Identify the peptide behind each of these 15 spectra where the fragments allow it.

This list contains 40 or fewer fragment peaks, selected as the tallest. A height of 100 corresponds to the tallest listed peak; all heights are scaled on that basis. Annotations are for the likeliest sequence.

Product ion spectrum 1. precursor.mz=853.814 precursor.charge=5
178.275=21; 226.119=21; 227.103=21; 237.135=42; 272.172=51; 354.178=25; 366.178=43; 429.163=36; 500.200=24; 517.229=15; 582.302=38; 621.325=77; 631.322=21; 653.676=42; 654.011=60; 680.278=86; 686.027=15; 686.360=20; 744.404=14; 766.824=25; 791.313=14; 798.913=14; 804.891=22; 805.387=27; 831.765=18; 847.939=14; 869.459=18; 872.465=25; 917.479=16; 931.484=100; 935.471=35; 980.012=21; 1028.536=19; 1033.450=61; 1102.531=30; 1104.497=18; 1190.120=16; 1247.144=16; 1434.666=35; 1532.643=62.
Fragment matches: none
Plausible peptides: none found

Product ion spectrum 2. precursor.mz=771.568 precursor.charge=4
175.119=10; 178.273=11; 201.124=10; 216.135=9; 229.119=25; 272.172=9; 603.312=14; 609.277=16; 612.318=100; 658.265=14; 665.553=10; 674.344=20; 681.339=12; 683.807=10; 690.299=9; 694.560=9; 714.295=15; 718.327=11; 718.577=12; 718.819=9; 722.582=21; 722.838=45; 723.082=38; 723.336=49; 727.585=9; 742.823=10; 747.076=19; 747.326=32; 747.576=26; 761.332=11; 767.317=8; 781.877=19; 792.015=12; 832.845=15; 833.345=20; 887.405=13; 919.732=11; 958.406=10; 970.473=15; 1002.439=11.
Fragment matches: none
Plausible peptides: none found

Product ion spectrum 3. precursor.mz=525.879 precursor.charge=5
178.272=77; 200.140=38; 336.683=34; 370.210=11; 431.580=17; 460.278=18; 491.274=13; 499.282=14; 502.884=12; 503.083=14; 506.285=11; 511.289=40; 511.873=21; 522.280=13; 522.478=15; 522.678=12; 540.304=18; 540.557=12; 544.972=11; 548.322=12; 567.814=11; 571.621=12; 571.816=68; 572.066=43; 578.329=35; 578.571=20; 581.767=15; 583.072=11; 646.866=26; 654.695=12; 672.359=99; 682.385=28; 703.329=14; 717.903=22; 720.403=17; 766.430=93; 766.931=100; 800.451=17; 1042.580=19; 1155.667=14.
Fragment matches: 460.278 y4 | 672.359 y6 +PD | 336.683 y6++ | 800.451 y7 +K | 1042.580 y9 +EI | 1155.667 y10 +L | 646.866 y11++ +H | 431.580 y11+++ | 682.385 y12++ +A | 717.903 y13++ +A | 766.430 y14++ +P | 511.289 y14+++ | 544.972 y15+++ +T | 654.695 y18+++ +KSN | 200.140 b2 +AK | 571.621 b16+++ | 370.210 b4-H3PO4 | 506.285 parent-H3PO4^5 | 522.280 parent-H2O^5 | 522.478 parent-NH3^5 | 522.678 parent-NH3^5 iso1 | 766.931 y14++ iso1
Plausible peptides:
#1 AKTS[+79.9663]PVKSNTPAAHLEIKPDELAK	toss-up, 55%
#2 AKTSPVKSNT[+79.9663]PAAHLEIKPDELAK	long shot, 20%
#3 AKTSPVKS[+79.9663]NTPAAHLEIKPDELAK	long shot, 10%
#4 AKT[+79.9663]SPVKSNTPAAHLEIKPDELAK	long shot, 5%

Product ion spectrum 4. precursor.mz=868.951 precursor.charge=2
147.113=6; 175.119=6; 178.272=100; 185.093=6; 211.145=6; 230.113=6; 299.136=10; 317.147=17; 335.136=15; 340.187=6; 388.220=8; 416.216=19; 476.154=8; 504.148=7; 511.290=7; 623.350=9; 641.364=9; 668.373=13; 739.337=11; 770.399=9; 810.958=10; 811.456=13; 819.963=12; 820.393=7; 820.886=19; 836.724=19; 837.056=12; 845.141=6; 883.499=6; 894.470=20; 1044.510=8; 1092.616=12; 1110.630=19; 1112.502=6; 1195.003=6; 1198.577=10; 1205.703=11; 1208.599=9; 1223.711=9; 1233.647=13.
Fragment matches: none
Plausible peptides: no confident match

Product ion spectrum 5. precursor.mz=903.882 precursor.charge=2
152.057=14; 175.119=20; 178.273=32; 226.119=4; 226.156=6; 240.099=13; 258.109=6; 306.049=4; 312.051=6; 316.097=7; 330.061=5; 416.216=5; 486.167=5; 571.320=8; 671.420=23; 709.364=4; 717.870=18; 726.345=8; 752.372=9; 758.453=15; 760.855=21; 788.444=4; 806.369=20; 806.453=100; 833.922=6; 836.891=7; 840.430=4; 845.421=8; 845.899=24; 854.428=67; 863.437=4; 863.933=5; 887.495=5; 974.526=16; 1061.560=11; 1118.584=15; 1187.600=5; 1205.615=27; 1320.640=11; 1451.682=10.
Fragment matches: 175.119 y1 +R | 671.420 y6 | 758.453 y7 +S | 887.495 y8 +E | 974.526 y9 +S | 1061.560 y10 +S | 1118.584 y11 +G | 1205.615 y12 +S | 1320.640 y13 +D | 1451.682 y14 +M | 726.345 y14++ | 1187.600 y12-H2O | 760.855 y15-H3PO4++ | 258.109 b3-H3PO4
Plausible peptides:
#1 STS[+79.9663]MDSGSSESPASLKR	very likely, 85%
#2 S[+79.9663]TSMDSGSSESPASLKR	long shot, 10%
Stretches of unproven order: S1-S3, P12-K16

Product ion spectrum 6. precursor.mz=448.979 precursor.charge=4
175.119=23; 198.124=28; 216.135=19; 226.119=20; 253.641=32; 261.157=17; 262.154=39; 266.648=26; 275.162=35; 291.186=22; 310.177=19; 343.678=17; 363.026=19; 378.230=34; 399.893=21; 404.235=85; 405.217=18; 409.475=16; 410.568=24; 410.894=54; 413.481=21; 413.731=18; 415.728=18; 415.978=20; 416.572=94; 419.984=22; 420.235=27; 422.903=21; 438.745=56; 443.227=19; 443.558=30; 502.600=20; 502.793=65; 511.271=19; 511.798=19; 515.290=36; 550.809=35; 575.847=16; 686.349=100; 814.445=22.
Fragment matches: none
Plausible peptides: unidentified

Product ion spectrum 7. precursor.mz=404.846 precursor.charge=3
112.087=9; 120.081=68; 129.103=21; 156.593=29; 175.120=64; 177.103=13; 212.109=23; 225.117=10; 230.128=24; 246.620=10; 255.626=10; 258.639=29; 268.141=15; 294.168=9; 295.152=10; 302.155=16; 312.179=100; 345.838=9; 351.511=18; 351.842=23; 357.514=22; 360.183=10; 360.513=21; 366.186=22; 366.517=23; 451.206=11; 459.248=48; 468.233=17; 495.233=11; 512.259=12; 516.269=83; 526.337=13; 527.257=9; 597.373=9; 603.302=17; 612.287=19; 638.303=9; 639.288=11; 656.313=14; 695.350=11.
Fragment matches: 175.120 y1 +R | 312.179 y2 +H | 156.593 y2++ | 459.248 y3 +F | 230.128 y3++ | 516.269 y4 +G | 258.639 y4++ | 603.302 y5 +S | 302.155 y5++ | 294.168 y2-H2O | 295.152 y2-NH3 | 268.141 b2-NH3 | 512.259 b5-H3PO4 | 656.313 b7-H3PO4 | 112.087 imm. R-NH3 | 120.081 imm. F
Plausible peptides:
#1 QRTS[+79.9663]GSGFHR	toss-up, 60%
#2 QRT[+79.9663]SGSGFHR	toss-up, 40%

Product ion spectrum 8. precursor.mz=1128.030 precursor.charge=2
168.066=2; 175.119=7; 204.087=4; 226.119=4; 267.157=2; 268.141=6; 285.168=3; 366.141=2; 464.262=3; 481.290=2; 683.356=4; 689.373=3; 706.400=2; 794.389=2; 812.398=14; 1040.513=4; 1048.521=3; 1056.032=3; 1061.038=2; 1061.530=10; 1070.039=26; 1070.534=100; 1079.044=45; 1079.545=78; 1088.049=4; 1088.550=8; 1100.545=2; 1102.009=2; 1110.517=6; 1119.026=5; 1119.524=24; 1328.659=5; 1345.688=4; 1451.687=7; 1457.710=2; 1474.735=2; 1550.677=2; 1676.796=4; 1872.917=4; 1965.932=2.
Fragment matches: 175.119 y1 +R | 683.356 y5 | 812.398 y6 +E | 1040.513 y8 +LD | 285.168 b2 +QR | 481.290 b4 +PV | 706.400 b6 +PQ | 794.389 y6-H2O | 1451.687 y13-H3PO4 | 1676.796 y15-H3PO4 | 1872.917 y17-H3PO4 | 267.157 b2-H2O | 268.141 b2-NH3 | 464.262 b4-NH3 | 689.373 b6-NH3 | 1345.688 b13-H3PO4 | 1474.735 b14-H3PO4 | 1079.044 parent-H3PO4++ | 1119.026 parent-H2O++ | 1119.524 parent-NH3++ | 1079.545 parent-H3PO4++ iso1
Plausible peptides:
#1 QRPVPQPSSAS[+79.9663]LDEYTLMR	toss-up, 50%
#2 QRPVPQPS[+79.9663]SASLDEYTLMR	long shot, 25%
#3 QRPVPQPSS[+79.9663]ASLDEYTLMR	long shot, 25%

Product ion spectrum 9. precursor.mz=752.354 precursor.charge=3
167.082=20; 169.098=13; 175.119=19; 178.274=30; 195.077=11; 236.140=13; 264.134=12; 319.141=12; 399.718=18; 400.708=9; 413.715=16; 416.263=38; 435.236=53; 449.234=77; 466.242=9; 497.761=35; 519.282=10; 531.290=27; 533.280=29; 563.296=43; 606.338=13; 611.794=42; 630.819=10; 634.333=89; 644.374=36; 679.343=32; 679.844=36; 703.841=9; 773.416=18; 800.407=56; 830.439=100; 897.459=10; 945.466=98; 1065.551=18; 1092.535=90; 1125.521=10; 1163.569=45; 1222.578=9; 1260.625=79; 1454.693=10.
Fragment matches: 175.119 y1 +R | 416.263 y3 +LQ | 531.290 y4 +D | 644.374 y5 +L | 773.416 y6 +E | 830.439 y7 +G | 945.466 y8 +D | 1092.535 y9 +F | 1260.625 y11 +PA | 630.819 y11++ | 679.343 y12++ +P | 169.098 b2 +AP | 563.296 b6 | 634.333 b7 +A | 800.407 b9-H3PO4 | 400.708 b9-H3PO4++ | 897.459 b10-H3PO4 | 449.234 b10-H3PO4++ | 497.761 b11-H3PO4++ | 1065.551 b12-H3PO4 | 533.280 b12-H3PO4++ | 606.338 a7 | 679.844 y12++ iso1
Plausible peptides:
#1 APSGHLAPS[+79.9663]PPAFDGELDLQR	near certain, 99%
Stretches of unproven order: A1-P2, S3-L6, P8-S9, P11-A12, L19-Q20

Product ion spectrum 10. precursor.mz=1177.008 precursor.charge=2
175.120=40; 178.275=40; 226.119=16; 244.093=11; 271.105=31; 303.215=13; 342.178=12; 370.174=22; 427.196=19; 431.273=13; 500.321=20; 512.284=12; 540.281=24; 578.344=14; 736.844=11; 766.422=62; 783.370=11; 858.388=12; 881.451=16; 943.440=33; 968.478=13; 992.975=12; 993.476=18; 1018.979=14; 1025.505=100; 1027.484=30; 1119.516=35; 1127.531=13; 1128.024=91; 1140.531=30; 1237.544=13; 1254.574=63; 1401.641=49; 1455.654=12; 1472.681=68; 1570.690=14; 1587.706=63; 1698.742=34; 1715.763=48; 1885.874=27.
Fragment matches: 175.120 y1 +R | 303.215 y2 +K | 431.273 y3 +Q | 578.344 y4 +F | 766.422 y6 +ST | 881.451 y7 +D | 968.478 y8 +S | 1025.505 y9 +G | 1140.531 y10 +D | 1254.574 y11 +N | 1401.641 y12 +F | 1472.681 y13 +A | 736.844 y13++ | 1587.706 y14 +D | 1715.763 y15 +Q | 858.388 y15++ | 1885.874 y17 +GI | 943.440 y17++ | 992.975 y18++ +V | 1237.544 y11-NH3 | 1455.654 y13-NH3 | 1570.690 y14-NH3 | 1698.742 y15-NH3 | 1027.484 y19-H3PO4++ | 271.105 b3-H3PO4 | 370.174 b4-H3PO4 | 427.196 b5-H3PO4 | 540.281 b6-H3PO4 | 783.370 b8-H3PO4 | 1128.024 parent-H3PO4++ | 244.093 internal-QD | 993.476 y18++ iso1
Plausible peptides:
#1 SNS[+79.9663]VGIQDAFNDGSDSTFQKR	very likely, 95%
Stretches of unproven order: S1-S3, G5-I6, S16-T17

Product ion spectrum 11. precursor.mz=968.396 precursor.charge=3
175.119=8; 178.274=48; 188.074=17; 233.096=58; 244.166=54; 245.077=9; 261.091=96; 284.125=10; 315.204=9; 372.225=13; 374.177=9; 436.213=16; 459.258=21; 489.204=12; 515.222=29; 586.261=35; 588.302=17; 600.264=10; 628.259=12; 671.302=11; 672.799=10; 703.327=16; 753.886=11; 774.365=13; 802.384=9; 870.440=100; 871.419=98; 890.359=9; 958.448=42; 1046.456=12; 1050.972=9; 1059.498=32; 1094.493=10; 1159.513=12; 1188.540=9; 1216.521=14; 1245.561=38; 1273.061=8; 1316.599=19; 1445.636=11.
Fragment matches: 244.166 y2 +PK | 315.204 y3 +A | 372.225 y4 +G | 459.258 y5 +S | 588.302 y6 +E | 703.327 y7 +D | 774.365 y8 +A | 871.419 y9 +P | 436.213 y9++ | 958.448 y10 +S | 1059.498 y11 +T | 1188.540 y12 +E | 1245.561 y13 +G | 1316.599 y14 +A | 1445.636 y15 +E | 261.091 b2 +ME | 374.177 b3 +I | 489.204 b4 +D | 890.359 b8 | 586.261 y12-NH3++ | 1050.972 y22-H3PO4++ | 1094.493 y23-H3PO4++ | 1216.521 y25-H3PO4++ | 1273.061 y26-H3PO4++ | 233.096 a2 | 245.077 internal-DE | 284.125 internal-PAD
Plausible peptides:
#1 MEIDESNAGS[+79.9663]SKEEAGETSPADESGAPK	toss-up, 45%
#2 MEIDESNAGSS[+79.9663]KEEAGETSPADESGAPK	toss-up, 45%
#3 MEIDES[+79.9663]NAGSSKEEAGETSPADESGAPK	long shot, 5%

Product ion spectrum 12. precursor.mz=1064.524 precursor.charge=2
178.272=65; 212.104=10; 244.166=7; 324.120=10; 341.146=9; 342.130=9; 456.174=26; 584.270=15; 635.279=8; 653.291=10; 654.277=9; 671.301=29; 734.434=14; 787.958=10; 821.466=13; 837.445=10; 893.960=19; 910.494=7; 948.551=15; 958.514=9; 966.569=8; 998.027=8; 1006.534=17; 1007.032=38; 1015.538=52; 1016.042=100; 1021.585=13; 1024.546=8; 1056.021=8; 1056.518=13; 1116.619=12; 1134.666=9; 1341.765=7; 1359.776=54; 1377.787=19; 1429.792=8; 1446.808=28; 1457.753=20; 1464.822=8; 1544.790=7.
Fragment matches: 244.166 y2 +PK | 1457.753 y13 | 1544.790 y14 +S | 212.104 b2 +NP | 341.146 b3 +E | 456.174 b4 +D | 584.270 b5 +K | 671.301 b6 +S | 734.434 y7-H3PO4 | 821.466 y8-H3PO4 | 1021.585 y10-H3PO4 | 1134.666 y11-H3PO4 | 1359.776 y13-H3PO4 | 1446.808 y14-H3PO4 | 787.958 y15-H3PO4++ | 958.514 y18-H3PO4++ | 324.120 b3-NH3 | 653.291 b6-H2O | 654.277 b6-NH3 | 893.960 b17-H3PO4++ | 1015.538 parent-H3PO4++ | 1056.021 parent-NH3++ | 342.130 internal-PED | 1016.042 parent-H3PO4++ iso1 | 1056.518 parent-NH3++ iso1
Plausible peptides:
#1 NPEDKSPQLSLSPRPAS[+79.9663]PK	very likely, 90%
#2 NPEDKSPQLSLS[+79.9663]PRPASPK	long shot, 10%
Stretches of unproven order: N1-P2, P7-S17, P18-K19

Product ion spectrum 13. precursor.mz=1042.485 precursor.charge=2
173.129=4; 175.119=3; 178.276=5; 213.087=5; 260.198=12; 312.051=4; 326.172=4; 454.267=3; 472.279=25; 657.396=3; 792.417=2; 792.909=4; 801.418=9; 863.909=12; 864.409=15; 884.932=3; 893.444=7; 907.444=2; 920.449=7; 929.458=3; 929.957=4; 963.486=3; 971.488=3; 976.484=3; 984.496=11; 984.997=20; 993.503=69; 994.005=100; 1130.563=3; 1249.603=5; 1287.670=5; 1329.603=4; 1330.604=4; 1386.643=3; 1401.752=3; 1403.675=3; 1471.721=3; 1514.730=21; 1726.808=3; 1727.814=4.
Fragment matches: none
Plausible peptides: no peptide assigned

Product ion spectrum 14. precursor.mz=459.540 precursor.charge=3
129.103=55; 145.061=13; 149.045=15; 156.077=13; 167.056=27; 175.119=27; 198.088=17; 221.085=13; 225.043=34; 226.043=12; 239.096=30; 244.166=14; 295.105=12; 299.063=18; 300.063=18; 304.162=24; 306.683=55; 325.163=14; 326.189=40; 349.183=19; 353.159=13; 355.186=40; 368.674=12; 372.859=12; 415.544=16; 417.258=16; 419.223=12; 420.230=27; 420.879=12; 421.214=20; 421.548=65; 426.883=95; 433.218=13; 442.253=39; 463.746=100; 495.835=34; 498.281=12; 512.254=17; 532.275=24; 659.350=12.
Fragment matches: 175.119 y1 +R | 306.683 y5++ | 145.061 b2 +SG | 353.159 b4 +AH | 498.281 y4-NH3 | 420.230 y8-H3PO4++ | 463.746 y9-H3PO4++ | 532.275 y10-H3PO4++ | 198.088 b3-H2O | 325.163 a4 | 426.883 parent-H3PO4+++
Plausible peptides:
#1 SGAHSSAS[+79.9663]PPRSR	toss-up, 55%
#2 SGAHSS[+79.9663]ASPPRSR	long shot, 35%
#3 SGAHS[+79.9663]SASPPRSR	long shot, 10%

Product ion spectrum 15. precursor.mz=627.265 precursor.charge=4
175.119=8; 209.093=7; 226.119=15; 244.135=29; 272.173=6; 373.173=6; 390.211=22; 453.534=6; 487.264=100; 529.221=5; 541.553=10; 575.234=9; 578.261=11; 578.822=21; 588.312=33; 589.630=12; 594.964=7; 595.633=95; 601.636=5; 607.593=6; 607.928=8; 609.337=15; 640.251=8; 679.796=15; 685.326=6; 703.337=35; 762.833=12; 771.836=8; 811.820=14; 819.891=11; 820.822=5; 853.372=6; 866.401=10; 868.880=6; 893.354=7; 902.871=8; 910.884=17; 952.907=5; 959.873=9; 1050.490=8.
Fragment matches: 175.119 y1 +R | 390.211 y3 +SQ | 487.264 y4 +P | 588.312 y5 +T | 866.401 y7 +YD | 1050.490 y9 +PS | 373.173 b3 +DKE | 575.234 b5 +SD | 820.822 b14++ | 959.873 b16++ +YD | 640.251 b16+++ | 226.119 b2-H2O | 679.796 b12-H3PO4++ | 771.836 b14-H3PO4++ | 811.820 b14-H2O++ | 853.372 b15-H3PO4++ | 893.354 b15-H2O++ | 910.884 b16-H3PO4++
Plausible peptides:
#1 DKESDKEDGRES[+79.9663]PSYDTPSQR	near certain, 98%
Stretches of unproven order: D1-E3, S4-D5, K6-S12, P13-S14, Y15-D16, S19-Q20

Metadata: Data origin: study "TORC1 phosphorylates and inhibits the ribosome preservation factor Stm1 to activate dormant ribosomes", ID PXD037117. The study's record names Saccharomyces cerevisiae and Homo sapiens. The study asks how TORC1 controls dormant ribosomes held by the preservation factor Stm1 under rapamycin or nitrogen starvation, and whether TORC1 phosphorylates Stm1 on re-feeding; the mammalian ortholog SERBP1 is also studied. The measurements were made on Orbitrap Fusion Lumos.